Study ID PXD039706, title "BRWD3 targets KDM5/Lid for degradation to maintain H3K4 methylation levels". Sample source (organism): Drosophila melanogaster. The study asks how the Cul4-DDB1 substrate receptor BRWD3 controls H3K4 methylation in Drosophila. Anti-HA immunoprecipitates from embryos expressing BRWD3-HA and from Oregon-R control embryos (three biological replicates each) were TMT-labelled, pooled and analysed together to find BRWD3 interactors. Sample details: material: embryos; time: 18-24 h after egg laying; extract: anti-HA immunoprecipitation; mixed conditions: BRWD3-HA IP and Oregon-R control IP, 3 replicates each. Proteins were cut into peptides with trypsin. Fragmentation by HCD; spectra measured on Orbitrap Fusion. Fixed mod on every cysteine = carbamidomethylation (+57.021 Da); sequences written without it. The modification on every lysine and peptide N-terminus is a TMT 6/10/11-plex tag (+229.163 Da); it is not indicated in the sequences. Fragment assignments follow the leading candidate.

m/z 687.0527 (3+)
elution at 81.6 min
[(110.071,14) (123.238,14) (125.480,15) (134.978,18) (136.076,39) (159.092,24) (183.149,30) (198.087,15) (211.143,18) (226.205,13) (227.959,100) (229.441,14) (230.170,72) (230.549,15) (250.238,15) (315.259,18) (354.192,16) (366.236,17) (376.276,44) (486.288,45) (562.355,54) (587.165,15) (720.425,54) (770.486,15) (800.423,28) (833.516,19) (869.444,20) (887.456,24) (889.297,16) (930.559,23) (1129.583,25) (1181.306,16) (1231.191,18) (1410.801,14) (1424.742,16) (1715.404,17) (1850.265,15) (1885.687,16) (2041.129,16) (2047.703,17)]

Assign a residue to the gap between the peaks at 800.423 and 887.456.
The peaks are 87.033 apart, matching serine (S) with residue mass 87.032.

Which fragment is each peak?
y1 +K 376.276, y2 +W 562.355, y4 +SA 720.425, y5 +L 833.516, y6 +P 930.559, b2 +QQ 486.288, b4 +WQ 800.423, b5 +S 887.456, b7 +IE 1129.583, b5-H2O 869.444, immonium W 159.092, intact tag 230.170

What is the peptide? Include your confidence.
QQWQSIEPLSAWK
How sure: high

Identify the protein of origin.
Thioredoxin-related transmembrane protein 1 (Dmel\CG5554, A0A0B4LHC9), residues 137 to 149.

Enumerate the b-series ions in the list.
b2, b4, b5 and b7.

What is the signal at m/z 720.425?
m/z 720.425 is labelled y4, which refers to the last 4 residues (SAWK), charge 1+.